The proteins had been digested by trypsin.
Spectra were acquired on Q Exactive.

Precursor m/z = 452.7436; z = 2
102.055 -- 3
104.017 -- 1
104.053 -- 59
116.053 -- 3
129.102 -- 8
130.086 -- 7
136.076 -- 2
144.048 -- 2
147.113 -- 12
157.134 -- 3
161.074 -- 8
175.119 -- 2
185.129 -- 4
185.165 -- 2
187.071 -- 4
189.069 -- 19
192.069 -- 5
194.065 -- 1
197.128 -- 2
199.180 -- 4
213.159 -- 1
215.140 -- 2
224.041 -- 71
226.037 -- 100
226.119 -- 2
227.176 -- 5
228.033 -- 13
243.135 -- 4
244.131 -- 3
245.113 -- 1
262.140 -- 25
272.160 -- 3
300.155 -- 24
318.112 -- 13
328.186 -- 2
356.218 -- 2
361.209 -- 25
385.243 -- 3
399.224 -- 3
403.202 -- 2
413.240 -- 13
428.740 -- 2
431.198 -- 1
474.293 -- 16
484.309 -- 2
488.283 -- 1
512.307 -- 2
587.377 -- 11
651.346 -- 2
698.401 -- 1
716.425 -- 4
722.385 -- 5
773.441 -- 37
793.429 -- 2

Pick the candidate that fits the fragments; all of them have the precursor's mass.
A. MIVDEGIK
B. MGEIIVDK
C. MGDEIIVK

(B)

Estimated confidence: 0.99
Matched peaks: 104.053 -> Imm-M, 773.441 -> y7, 262.140 -> y2, 361.209 -> y3, 300.155 -> internal GEI, 189.069 -> b2, 474.293 -> y4, 318.112 -> b3, 413.240 -> internal GEII, 147.113 -> y1, 587.377 -> y5, 129.102 -> y1-H2O, 161.074 -> a2, 130.086 -> y1-NH3, 227.176 -> internal II, 187.071 -> internal GE, 199.180 -> internal II-CO, 716.425 -> y6, 243.135 -> internal EI, 102.055 -> Imm-E, 244.131 -> y2-H2O, 328.186 -> internal IVD, 356.218 -> internal EII, 403.202 -> a4, 185.165 -> internal IV-CO, 215.140 -> internal EI-CO, 213.159 -> internal IV, 431.198 -> b4, 245.113 -> y2-NH3